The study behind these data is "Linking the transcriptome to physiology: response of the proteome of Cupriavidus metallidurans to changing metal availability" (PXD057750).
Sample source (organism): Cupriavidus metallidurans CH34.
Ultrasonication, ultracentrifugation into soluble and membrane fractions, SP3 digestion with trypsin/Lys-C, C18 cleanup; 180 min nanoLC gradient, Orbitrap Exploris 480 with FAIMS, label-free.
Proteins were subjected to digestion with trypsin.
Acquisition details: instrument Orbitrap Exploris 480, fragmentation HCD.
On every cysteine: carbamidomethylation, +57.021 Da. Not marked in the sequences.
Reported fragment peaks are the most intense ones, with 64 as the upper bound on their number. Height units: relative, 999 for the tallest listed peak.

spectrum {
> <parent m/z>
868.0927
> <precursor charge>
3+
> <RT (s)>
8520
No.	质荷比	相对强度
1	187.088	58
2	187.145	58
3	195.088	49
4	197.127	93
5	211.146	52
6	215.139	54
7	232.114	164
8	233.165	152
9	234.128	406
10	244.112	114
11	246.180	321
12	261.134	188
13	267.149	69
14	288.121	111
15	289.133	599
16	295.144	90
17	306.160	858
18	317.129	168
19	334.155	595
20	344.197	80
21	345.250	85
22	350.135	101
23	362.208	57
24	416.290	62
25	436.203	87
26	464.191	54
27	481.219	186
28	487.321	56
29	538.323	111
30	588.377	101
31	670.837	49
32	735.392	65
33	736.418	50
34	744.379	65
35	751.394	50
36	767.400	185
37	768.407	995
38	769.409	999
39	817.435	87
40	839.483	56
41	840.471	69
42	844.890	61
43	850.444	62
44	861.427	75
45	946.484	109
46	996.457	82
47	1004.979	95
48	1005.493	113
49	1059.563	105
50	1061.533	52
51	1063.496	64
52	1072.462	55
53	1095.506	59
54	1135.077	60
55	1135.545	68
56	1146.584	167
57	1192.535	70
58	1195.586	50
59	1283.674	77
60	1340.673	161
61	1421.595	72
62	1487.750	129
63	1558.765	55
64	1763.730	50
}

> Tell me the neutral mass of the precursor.
By the relation M = (m/z − 1.00728) × 3, M is 2601.256 Da.

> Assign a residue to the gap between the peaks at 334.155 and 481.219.
The residue mass of phenylalanine (F) is 147.068, which matches the gap of 147.064.

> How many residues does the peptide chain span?
23 residues in total.

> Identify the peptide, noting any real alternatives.
#1 WFFLTADYAFGHSLENDTAAVVK | confident

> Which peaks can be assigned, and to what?
306.160 = a2, 334.155 = b2, 246.180 = y2, 481.219 = b3, 1146.584 = y11, 1340.673 = y13, 1487.750 = y14, 288.121 = int. TAD, 946.484 = y9, 1059.563 = y10, 588.377 = y6, 350.135 = int. ADY, 1004.979 = y19^2, 817.435 = y8, 345.250 = y3, 996.457 = y19-NH3^2, 344.197 = int. FLT-H2O, 1283.674 = y12, 861.427 = y16^2, 744.379 = y14^2, 416.290 = y4, 1135.077 = y21^2, 362.208 = int. FLT, 487.321 = y5, 1558.765 = y15, 1061.533 = y20^2, 670.837 = y13^2

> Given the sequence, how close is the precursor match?
Against the calculated m/z of 868.0919, the error is +0.9 ppm.